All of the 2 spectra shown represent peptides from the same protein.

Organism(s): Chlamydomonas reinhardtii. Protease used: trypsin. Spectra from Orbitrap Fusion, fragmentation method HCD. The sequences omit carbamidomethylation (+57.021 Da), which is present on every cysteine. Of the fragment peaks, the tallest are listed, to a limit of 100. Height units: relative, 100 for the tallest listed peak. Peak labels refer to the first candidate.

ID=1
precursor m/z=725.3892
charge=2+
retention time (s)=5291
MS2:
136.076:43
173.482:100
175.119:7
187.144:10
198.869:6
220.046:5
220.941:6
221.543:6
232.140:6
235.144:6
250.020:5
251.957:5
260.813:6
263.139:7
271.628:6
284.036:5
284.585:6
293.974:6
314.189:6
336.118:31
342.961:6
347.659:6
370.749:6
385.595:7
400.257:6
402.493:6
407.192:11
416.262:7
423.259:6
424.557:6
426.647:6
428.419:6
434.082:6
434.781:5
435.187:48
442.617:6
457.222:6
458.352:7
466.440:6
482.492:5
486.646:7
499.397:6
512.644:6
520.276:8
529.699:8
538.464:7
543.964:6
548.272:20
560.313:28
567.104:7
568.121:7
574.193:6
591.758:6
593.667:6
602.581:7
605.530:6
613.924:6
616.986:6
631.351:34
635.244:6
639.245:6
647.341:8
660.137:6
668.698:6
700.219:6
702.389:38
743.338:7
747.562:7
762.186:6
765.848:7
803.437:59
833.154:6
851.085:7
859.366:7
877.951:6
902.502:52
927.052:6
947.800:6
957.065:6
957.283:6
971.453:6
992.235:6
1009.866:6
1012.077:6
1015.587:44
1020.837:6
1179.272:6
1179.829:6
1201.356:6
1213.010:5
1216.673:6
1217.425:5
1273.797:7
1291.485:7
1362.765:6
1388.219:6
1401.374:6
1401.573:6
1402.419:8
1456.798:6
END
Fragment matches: 175.119 = y1+ +R, 232.140 = y2+ +G, 416.262 = y4+ +AL, 560.313 = y6+ +GS, 631.351 = y7+ +A, 702.389 = y8+ +A, 803.437 = y9+ +T, 902.502 = y10+ +V, 1015.587 = y11+ +I, 336.118 = b3+ +GDY, 435.187 = b4+ +V, 548.272 = b5+ +I, 647.341 = b6+ +V, 407.192 = a4+, 520.276 = a5+, 235.144 = internal YV-CO, 263.139 = internal YV, 136.076 = imm Y
Best match: GDYVIVTAAGSALGR, probability 0.99

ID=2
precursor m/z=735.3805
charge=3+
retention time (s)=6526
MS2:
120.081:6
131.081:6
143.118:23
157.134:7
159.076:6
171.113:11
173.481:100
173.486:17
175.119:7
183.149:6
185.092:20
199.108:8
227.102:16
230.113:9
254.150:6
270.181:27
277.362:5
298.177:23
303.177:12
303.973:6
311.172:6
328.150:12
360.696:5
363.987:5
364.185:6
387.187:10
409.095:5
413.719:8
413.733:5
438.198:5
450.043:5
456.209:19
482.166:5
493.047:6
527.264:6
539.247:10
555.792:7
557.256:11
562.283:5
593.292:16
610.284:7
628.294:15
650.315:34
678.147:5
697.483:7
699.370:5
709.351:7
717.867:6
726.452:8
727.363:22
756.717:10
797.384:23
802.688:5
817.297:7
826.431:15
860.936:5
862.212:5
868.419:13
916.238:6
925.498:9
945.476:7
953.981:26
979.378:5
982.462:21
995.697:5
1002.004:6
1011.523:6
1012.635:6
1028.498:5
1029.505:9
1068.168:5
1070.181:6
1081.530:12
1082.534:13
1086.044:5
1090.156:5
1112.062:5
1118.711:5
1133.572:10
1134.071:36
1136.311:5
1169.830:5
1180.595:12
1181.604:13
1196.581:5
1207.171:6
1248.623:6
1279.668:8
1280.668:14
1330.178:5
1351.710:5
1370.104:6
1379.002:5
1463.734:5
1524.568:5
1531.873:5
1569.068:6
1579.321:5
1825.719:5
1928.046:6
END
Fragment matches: 593.292 = y5+, 650.315 = y6+ +G, 797.384 = y7+ +F, 868.419 = y8+ +A, 982.462 = y9+ +N, 1081.530 = y10+ +V, 1180.595 = y11+ +V, 1279.668 = y12+ +V, 953.981 = y18++, 185.092 = b2+ +[Acetyl]-AA, 298.177 = b3+ +I, 364.185 = y3-NH3+, 717.867 = y14-NH3++, 1002.004 = y19-NH3++, 270.181 = a3+, 328.150 = internal PET, 456.209 = internal PETQ, 557.256 = internal PETQT, 628.294 = internal PETQTA, 120.081 = imm F, 1082.534 = y10+ M+1, 1181.604 = y11+ M+1
Best match: [Acetyl]-AAIPETQTAVVVNAFGPDYAK, probability 0.99

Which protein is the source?
Enoyl reductase (ER) domain-containing protein (CHLRE_11g476550v5, A8J6Y3).

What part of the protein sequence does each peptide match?
AAIPETQTAVVVNAFGPDYAK (2-22), GDYVIVTAAGSALGR (157-171).

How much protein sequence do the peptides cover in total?
The peptides cover 36 of the 347 residues, i.e. 10%.